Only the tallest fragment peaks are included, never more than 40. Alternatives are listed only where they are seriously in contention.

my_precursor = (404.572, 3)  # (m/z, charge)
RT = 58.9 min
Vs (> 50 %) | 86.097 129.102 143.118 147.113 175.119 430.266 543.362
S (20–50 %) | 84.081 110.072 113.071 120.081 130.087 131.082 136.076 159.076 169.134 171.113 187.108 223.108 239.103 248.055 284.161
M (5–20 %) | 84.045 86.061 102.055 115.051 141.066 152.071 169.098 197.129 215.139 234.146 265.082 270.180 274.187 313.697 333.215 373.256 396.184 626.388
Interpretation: GTGIVSAPVPK[Carboxymethyl]K
How sure: 0.40
Assignments:
84.081 imm. K-NH3
86.097 imm. L/I
129.102 y1-H2O
130.087 y1-NH3
131.082 a2
141.066 b2-H2O
147.113 y1
159.076 b2
270.180 int(GIV)
313.697 y5^2
333.215 y2
430.266 y3
626.388 y5

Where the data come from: Species in the dataset: Caenorhabditis elegans and Homo sapiens. Proteolysis: trypsin. Spectra from Q Exactive HF, fragmentation method HCD.